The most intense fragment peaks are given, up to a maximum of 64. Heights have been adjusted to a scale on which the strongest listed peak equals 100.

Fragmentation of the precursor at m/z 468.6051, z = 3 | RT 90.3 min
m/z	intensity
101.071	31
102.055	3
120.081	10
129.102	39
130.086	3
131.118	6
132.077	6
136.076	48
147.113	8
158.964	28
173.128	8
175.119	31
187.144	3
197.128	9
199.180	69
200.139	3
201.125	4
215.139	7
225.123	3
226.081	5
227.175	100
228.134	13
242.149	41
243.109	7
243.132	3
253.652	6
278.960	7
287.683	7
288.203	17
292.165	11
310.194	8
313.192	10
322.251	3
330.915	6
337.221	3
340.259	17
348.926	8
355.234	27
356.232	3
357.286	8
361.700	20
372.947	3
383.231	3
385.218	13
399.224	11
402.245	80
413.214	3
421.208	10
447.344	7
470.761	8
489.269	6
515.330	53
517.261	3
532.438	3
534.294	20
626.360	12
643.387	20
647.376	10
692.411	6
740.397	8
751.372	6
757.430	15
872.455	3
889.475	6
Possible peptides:
* YKELINQLNIR	99%
Mods: none
Elemental formula: C63H106N18O18
Mass error: +0.2 ppm
Share of listed intensity explained: 41%
Bonds covered: 9 of 10
Organism: Arabidopsis thaliana
Measured neutral mass: 1402.793 Da
Annotation: 402.25 [y3]; 515.33 [y4]; 136.08 [imm Y]; 175.12 [y1]; 101.07 [imm Q]; 534.29 [b4]; 643.39 [y5]; 288.20 [y2]; 757.43 [y6]; 385.22 [y3-17]; 626.36 [y5-17]; 292.17 [b2]; 421.21 [b3]; 647.38 [b5]; 740.40 [y6-17]; 889.48 [b7]; 102.06 [imm E]; 517.26 [b4-17]; 872.46 [b7-17]

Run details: Taxonomy: Arabidopsis thaliana. Conditions of this sample: material: seedling nuclei; time: 10 days old; treatment: GFP immunoprecipitation; extract: anti-GFP pull-down of cross-linked nuclear extract. Peptides were produced with trypsin as the protease. Peptides were fragmented with HCD and the spectra were recorded on Q Exactive.